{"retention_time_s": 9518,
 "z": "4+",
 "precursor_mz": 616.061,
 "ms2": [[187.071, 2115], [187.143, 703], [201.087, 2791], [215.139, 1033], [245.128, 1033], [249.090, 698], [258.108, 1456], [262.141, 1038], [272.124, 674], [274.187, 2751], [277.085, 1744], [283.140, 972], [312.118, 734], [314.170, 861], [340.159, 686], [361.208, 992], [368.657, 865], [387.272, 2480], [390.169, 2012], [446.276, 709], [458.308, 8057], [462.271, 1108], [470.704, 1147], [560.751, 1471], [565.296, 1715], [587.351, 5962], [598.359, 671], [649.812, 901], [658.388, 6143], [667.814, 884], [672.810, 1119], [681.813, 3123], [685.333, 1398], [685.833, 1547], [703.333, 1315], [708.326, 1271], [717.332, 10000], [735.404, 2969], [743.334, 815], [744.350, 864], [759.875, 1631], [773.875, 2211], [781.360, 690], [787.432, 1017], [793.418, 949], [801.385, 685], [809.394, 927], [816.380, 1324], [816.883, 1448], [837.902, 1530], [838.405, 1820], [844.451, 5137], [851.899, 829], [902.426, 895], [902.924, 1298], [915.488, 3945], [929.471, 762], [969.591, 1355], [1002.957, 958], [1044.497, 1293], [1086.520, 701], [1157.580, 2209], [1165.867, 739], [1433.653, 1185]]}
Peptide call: M[+15.9949]EIDKDRTDLEAIAGEAEALVR
Confidence in the match: confident, 99%
PTMs: oxidation on M1
Formula: C102H173N29O39S
Theoretical neutral mass: 2460.2166 Da
Taxon: Chlorobaculum tepidum
What each peak is: 274.187 y2, 387.272 y3, 458.308 y4, 587.351 y5, 658.388 y6, 787.432 y7, 844.451 y8, 915.488 y9, 277.085 b2, 390.169 b3, 560.751 b9(2+), 681.813 b11(2+), 1433.653 b12, 717.332 b12(2+), 773.875 b13(2+), 809.394 b14(2+), 837.902 b15(2+), 902.426 b16(2+), 672.810 b11-18(2+), 708.326 b12-18(2+), 249.090 a2, 187.071 int GE, 201.087 int EA, 258.108 int AGE, 272.124 int AEA, 314.170 int LEA, 838.405 b15(2+)+i, 902.924 b16(2+)+i

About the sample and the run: The sample under study is from Chlorobaculum tepidum TLS. Conditions of this sample: material: whole cell lysate; time: 40 hours post incubation. Digestion enzyme: trypsin. The method of fragmentation was HCD.